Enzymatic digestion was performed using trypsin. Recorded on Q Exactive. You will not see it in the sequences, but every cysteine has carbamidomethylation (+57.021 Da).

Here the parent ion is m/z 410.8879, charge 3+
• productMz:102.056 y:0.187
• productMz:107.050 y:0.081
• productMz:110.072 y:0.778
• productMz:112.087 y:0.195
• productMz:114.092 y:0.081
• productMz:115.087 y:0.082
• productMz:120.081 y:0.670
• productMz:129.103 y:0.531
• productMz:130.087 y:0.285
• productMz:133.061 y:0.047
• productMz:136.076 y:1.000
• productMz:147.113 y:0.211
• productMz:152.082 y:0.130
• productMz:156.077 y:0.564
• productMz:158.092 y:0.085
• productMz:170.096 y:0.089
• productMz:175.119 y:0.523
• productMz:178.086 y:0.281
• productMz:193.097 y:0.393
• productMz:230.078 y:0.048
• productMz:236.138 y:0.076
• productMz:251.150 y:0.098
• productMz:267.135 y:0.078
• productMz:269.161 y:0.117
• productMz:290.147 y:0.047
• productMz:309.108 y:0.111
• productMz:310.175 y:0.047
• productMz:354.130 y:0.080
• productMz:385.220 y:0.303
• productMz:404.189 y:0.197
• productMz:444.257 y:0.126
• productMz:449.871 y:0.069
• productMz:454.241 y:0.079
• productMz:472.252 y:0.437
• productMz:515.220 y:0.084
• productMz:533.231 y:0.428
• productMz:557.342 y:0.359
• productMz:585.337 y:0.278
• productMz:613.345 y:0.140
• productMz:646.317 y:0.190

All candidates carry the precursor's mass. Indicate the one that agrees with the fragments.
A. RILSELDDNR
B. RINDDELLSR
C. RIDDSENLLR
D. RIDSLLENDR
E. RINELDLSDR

D.

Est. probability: 0.99
Ions assigned: {"102.06": "Imm-E", "112.09": "Imm-R-NH3", "158.09": "y1-NH3", "175.12": "y1", "290.15": "y2", "385.22": "b3", "404.19": "y3", "444.26": "a4", "454.24": "b4-H2O", "472.25": "b4", "515.22": "y4-H2O", "533.23": "y4", "557.34": "a5", "585.34": "b5", "646.32": "y5"}